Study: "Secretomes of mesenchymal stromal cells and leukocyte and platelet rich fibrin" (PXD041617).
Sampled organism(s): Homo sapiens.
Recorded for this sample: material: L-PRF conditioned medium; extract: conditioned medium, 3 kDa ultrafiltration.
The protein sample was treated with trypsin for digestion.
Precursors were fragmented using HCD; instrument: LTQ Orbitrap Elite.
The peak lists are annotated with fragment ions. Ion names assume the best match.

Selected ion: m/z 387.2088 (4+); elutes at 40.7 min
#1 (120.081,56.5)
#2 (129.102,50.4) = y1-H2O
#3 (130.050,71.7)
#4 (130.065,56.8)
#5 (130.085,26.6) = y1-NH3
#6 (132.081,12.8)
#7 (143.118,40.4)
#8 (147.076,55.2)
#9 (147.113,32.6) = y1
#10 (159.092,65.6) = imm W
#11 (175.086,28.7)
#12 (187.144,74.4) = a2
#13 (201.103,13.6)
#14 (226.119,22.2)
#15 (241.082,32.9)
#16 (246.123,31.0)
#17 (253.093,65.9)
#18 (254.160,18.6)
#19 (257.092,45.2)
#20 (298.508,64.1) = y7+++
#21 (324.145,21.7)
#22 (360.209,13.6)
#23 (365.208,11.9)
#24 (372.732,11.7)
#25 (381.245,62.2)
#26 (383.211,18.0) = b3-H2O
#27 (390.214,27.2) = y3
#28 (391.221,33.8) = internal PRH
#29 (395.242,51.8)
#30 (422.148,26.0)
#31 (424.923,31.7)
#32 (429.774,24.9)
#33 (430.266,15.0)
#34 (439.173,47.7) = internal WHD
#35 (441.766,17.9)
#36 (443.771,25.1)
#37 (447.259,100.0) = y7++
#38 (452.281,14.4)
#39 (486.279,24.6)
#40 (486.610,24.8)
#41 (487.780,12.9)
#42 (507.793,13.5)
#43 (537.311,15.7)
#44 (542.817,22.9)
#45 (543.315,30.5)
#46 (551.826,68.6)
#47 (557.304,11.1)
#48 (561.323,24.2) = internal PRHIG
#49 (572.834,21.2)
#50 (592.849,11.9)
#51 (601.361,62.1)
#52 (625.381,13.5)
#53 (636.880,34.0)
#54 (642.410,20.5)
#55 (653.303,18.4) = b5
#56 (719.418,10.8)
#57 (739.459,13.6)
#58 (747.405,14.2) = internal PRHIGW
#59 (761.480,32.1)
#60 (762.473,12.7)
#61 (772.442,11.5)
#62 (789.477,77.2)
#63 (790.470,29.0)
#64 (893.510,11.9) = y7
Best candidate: TLWHDPRHIGWK - 0.90
Modifications: none
Intensity explained: 30%
Bond coverage: 3 of 11
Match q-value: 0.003
From protein: Thrombospondin-1 (THBS1, P07996)
Organism: Homo sapiens
Order not fixed by the main ion series: T1-D5, P6-I9, G10-W11